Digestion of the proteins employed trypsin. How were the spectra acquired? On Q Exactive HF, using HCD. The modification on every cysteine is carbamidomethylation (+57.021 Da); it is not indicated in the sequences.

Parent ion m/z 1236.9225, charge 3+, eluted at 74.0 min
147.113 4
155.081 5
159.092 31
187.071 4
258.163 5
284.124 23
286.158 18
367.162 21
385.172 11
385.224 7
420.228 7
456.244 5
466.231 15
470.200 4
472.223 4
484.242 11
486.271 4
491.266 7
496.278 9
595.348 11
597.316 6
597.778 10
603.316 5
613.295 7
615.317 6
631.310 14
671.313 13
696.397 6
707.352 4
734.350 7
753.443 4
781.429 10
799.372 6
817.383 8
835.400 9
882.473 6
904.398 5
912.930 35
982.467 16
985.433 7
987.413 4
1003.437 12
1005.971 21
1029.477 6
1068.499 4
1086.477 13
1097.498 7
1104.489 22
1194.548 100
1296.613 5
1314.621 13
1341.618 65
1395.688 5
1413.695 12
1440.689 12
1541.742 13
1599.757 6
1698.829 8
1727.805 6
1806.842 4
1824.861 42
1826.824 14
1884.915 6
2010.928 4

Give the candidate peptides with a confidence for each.
VWVTESDGETPLVGEVWPGETVFPDFTNEACIK (prob. 99%)

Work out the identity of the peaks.
  1194.548 y(10)
  1341.618 y(11)
  1824.861 y(16)
  912.930 y(16)(2+)
  159.092 imm. W
  284.124 int. PGE
  1104.489 b(10)
  1005.971 y(17)(2+)
  286.158 b(2)
  982.467 y(8)
  631.310 int. PGETVF
  671.313 y(11)(2+)
  1541.742 y(13)
  1314.621 b(12)
  1086.477 b(10)-H2O
  1003.437 b(9)
  1413.695 b(13)
  1440.689 y(12)
  385.172 int. GETP
  595.348 int. PLVGEV
  484.242 int. PGETV
  597.778 y(10)(2+)
  835.400 y(7)
  496.278 int. PLVGE
  817.383 b(7)
  1698.829 b(16)
  734.350 y(6)
  385.224 b(3)
  1097.498 y(9)
  985.433 b(9)-H2O
  491.266 y(4)
  420.228 y(3)
  615.317 b(5)
  1599.757 b(15)
  1884.915 b(17)
  799.372 b(7)-H2O
  1727.805 y(15)
  258.163 a(2)
  155.081 int. PG
  1395.688 b(13)-H2O
  1296.613 b(12)-H2O
  2010.928 y(17)
  472.223 int. GEVW
  147.113 y(1)
  187.071 int. GE
  486.271 b(4)
  1806.842 y(16)-H2O

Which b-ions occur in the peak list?
b2, b3, b4, b5, b7, b9, b10, b12, b13, b15, b16 and b17.